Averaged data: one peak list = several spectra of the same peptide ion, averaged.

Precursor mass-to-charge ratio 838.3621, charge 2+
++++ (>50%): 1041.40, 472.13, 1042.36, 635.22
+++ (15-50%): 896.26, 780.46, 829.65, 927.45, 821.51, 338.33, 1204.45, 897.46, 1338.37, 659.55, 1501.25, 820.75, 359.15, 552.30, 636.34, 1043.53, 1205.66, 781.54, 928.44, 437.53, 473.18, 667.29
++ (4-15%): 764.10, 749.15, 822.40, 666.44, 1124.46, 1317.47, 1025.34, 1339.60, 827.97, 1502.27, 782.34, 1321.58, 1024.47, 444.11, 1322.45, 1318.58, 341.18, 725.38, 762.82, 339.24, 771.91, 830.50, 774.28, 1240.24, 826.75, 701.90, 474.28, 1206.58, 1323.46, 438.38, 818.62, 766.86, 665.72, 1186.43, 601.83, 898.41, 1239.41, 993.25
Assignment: C[Pyro-carbamidomethyl]SQLYNFNNDVYR 99%
Backbone bonds with an ion: 10 of 12
Peak annotations: 338.33: y2 +YR | 552.30: y4 +DV | 666.44: y5 +N | 780.46: y6 +N | 927.45: y7 +F | 1041.40: y8 +N | 1204.45: y9 +Y | 1317.47: y10 +L | 659.55: y10++ | 766.86: y12++ +SQ | 359.15: b3 +C[Pyro-carbamidomethyl]SQ | 472.13: b4 +L | 635.22: b5 +Y | 749.15: b6 +N | 896.26: b7 +F | 1124.46: b9 +NN | 1239.41: b10 +D | 1338.37: b11 +V | 1024.47: y8-NH3 | 1186.43: y9-H2O | 341.18: b3-H2O | 993.25: b8-NH3 | 1321.58: b11-NH3 | 444.11: a4 | 829.65: precursor-H2O++ | 473.18: b4 isotope | 636.34: b5 isotope | 781.54: y6 isotope | 897.46: b7 isotope | 928.44: y7 isotope | 1042.36: y8 isotope | 1318.58: y10 isotope | 1322.45: b11-NH3 isotope

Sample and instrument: Species: Plasmodium falciparum. Dissociation method: CID. The fragment scans are low resolution (about ±0.5 m/z).